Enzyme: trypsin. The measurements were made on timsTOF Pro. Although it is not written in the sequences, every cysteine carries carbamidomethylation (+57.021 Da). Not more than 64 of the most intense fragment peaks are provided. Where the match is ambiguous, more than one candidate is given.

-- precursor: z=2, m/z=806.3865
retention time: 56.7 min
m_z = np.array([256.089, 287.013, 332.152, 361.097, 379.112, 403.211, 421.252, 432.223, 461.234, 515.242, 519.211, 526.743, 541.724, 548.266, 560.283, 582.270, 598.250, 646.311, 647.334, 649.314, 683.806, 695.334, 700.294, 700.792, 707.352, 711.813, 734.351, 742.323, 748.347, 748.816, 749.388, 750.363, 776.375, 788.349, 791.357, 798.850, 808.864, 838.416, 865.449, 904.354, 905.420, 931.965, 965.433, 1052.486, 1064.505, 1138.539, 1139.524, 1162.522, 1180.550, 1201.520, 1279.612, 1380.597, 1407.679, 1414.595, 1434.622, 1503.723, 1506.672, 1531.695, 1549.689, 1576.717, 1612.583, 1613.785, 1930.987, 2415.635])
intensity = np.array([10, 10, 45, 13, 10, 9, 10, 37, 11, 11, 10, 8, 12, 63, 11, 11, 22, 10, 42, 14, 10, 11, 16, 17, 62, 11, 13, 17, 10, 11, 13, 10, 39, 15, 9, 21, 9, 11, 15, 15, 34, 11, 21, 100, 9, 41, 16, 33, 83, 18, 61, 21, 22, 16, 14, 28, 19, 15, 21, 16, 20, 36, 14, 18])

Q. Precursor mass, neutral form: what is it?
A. 1610.758 Da, found by subtracting 1.00728 from the m/z and multiplying the difference by 2.

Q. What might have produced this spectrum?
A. {"GFQVQFEEVSEANK": 0.99}

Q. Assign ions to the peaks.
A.
- 432.223: b4
- 461.234: y4
- 526.743: y9^2+
- 548.266: y5
- 560.283: b5
- 582.270: y10-NH3^2+
- 647.334: y6
- 695.334: y12-H2O^2+
- 707.352: b6
- 776.375: y7
- 905.420: y8
- 965.433: b8
- 1052.486: y9
- 1064.505: b9
- 1162.522: y10-H2O
- 1180.550: y10
- 1279.612: y11
- 1407.679: y12

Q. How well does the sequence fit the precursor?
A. m/z calculated: 806.3861. Resulting error: +0.5 ppm.

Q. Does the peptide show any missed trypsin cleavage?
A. None.